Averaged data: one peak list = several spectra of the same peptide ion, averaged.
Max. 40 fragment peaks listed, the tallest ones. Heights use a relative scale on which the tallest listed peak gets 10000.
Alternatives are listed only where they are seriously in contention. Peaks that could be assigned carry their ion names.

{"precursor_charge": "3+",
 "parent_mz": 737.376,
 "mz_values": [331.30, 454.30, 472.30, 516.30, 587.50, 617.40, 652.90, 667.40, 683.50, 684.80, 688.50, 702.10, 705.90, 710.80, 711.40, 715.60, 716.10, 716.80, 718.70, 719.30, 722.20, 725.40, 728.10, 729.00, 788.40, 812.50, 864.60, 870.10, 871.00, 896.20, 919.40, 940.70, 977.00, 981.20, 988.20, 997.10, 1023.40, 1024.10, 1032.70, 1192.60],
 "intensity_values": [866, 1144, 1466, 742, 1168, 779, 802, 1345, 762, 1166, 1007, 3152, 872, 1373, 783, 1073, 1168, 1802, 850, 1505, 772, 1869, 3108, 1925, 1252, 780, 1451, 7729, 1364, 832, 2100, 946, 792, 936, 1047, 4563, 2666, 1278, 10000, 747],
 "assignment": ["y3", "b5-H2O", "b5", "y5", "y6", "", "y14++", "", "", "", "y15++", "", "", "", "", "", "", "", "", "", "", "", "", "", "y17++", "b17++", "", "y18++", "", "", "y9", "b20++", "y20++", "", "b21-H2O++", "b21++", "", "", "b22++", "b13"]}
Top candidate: AGETIYISAASGAVGQM(ox)AGQLAK
Conf.: 0.90
Protein: Zinc-type alcohol dehydrogenase-like protein PB24D3.08c (SPAPB24D3.08c, Q9C0Y6)
Location: 160-182
Order taken from the database: A1-E3, T4-I5, I7-S8, A10-A13, G15-M17, G19-Q20

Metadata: The analysed material came from Schizosaccharomyces pombe. Fragmentation mode: CID. Fragment m/z values are accurate only to about 0.5.